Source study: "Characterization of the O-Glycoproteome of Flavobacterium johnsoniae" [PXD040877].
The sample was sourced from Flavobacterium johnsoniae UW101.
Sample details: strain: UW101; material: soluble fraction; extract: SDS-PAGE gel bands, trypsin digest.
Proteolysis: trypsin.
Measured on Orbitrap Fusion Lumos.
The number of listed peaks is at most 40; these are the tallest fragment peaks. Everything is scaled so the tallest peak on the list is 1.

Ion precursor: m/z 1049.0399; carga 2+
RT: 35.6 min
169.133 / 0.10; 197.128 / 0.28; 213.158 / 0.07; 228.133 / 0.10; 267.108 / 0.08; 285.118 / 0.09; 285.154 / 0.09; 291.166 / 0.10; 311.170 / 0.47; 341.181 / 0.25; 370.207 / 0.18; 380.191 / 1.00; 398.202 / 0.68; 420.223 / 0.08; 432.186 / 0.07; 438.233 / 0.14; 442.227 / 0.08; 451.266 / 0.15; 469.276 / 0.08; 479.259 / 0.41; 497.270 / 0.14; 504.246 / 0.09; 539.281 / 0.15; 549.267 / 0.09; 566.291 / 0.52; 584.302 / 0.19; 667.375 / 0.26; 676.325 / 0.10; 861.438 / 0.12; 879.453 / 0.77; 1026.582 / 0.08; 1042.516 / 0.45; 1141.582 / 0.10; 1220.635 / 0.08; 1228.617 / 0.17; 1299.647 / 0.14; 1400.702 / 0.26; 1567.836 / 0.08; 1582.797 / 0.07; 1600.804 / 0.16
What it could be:
  [+26.0157]-LGNSVSITASVYPDKTFSGK - probable
PTMs: an acetaldehyde adduct on the N-terminus
Error: -6.5 ppm
Intensity explained: 88%
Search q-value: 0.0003
Protein match: Efflux transporter, RND family, MFP subunit (Fjoh_1267, A5FKH6)
Position in protein: 219-238
Organism: Flavobacterium johnsoniae
Precursor neutral mass: 2096.065 Da
Order taken from the database: L1-G2, P13-D14, S18-K20
Ions assigned:
169.133 / 0.10 (a2); 197.128 / 0.28 (b2); 213.158 / 0.07 (?); 228.133 / 0.10 (?); 267.108 / 0.08 (?); 285.118 / 0.09 (?); 285.154 / 0.09 (?); 291.166 / 0.10 (y3); 311.170 / 0.47 (b3); 341.181 / 0.25 (internal PDK); 370.207 / 0.18 (a4); 380.191 / 1.00 (b4-18); 398.202 / 0.68 (b4); 420.223 / 0.08 (y4-18); 432.186 / 0.07 (?); 438.233 / 0.14 (y4); 442.227 / 0.08 (internal PDKT); 451.266 / 0.15 (?); 469.276 / 0.08 (a5); 479.259 / 0.41 (b5-18); 497.270 / 0.14 (b5); 504.246 / 0.09 (internal YPDK); 539.281 / 0.15 (y5); 549.267 / 0.09 (?); 566.291 / 0.52 (b6-18); 584.302 / 0.19 (b6); 667.375 / 0.26 (y6); 676.325 / 0.10 (internal PDKTFS); 861.438 / 0.12 (y8-18); 879.453 / 0.77 (y8); 1026.582 / 0.08 (?); 1042.516 / 0.45 (y9); 1141.582 / 0.10 (y10); 1220.635 / 0.08 (?); 1228.617 / 0.17 (y11); 1299.647 / 0.14 (y12); 1400.702 / 0.26 (y13); 1567.836 / 0.08 (?); 1582.797 / 0.07 (y15-18); 1600.804 / 0.16 (y15)